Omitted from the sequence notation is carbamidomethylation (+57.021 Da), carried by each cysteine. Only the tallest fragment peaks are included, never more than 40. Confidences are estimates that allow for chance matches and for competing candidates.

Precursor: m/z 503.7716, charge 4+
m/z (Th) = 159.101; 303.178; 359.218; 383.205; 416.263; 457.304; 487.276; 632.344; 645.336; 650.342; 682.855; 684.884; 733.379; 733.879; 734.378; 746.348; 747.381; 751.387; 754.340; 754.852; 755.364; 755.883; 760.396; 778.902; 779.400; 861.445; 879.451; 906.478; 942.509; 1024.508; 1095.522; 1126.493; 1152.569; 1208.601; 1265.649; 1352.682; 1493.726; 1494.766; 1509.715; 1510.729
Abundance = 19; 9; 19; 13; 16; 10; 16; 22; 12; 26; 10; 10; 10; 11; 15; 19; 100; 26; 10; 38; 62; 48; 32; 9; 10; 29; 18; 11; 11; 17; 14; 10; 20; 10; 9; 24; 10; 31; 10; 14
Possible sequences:
#1 NSLQQGDVDGAQRLGRVAK - possible
What each peak is:
  457.304 z4
  684.884 z13 2+
  645.336 c6
  778.902 c15 2+
  906.478 c17 2+
  779.400 c15 2+ 13C

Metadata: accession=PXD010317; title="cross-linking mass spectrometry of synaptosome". The sample was obtained from Mus musculus. Recorded for this sample: run type: fraction series; strain: C57BL/6; material: cerebellum; extract: synaptosome fraction; treatment: DSSO cross-linking; fraction: SCX fraction 19. Proteolysis was carried out with trypsin. Run on LTQ Orbitrap Elite, fragmented with ETD.